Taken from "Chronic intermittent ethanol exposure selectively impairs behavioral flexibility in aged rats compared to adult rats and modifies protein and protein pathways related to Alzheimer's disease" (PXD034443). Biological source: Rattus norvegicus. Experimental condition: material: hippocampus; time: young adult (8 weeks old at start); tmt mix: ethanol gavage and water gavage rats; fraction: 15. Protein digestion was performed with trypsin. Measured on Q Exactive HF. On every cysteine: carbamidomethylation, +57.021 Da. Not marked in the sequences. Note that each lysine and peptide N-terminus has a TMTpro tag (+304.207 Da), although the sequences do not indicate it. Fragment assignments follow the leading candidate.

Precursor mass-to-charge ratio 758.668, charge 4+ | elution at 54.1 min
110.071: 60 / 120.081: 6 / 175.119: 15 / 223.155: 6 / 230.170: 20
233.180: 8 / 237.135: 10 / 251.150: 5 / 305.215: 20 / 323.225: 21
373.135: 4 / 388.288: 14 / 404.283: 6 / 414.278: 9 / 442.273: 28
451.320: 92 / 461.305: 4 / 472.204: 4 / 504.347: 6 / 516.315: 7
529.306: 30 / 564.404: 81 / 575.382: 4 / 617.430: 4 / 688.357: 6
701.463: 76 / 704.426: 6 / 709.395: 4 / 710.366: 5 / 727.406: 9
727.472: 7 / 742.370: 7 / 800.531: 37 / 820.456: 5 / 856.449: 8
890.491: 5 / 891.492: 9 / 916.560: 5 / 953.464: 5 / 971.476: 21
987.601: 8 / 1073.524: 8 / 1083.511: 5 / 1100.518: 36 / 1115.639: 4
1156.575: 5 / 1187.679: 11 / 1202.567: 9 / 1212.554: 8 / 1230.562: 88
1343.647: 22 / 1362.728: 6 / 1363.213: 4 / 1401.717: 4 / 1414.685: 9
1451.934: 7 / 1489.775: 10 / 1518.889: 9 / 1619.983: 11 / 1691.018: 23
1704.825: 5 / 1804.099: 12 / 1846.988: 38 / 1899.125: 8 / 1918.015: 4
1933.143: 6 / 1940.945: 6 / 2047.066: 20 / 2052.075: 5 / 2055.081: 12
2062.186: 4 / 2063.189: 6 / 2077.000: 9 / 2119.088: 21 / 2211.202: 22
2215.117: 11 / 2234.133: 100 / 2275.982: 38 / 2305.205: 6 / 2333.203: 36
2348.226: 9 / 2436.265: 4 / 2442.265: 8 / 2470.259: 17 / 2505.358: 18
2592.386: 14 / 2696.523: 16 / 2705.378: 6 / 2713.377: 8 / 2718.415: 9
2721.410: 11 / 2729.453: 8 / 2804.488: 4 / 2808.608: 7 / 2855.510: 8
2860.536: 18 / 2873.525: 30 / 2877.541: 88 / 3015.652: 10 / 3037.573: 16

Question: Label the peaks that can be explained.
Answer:
| m/z | ion |
|---|---|
| 451.320 | y1 |
| 564.404 | y2 |
| 701.463 | y3 |
| 800.531 | y4 |
| 1115.639 | y7 |
| 442.273 | b1 |
| 529.306 | b2 |
| 727.406 | b4 |
| 856.449 | b5 |
| 971.476 | b6 |
| 1100.518 | b7 |
| 709.395 | b4-H2O |
| 953.464 | b6-H2O |
| 2215.117 | b15-NH3 |
| 414.278 | a1 |
| 575.382 | int AKA |
| 617.430 | int IAK |
| 704.426 | int AKAE |
| 110.071 | immonium H |
| 305.215 | cleaved tag |

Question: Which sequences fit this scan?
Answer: HSPTEDEEIAKAEADVHIK [secure, 99%]

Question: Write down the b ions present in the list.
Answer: b1, b2, b4, b5, b6 and b7.

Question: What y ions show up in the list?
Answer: y1, y2, y3, y4 and y7.

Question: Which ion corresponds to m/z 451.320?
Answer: It is y1 at m/z 451.320: the last residue (K), charge 1+.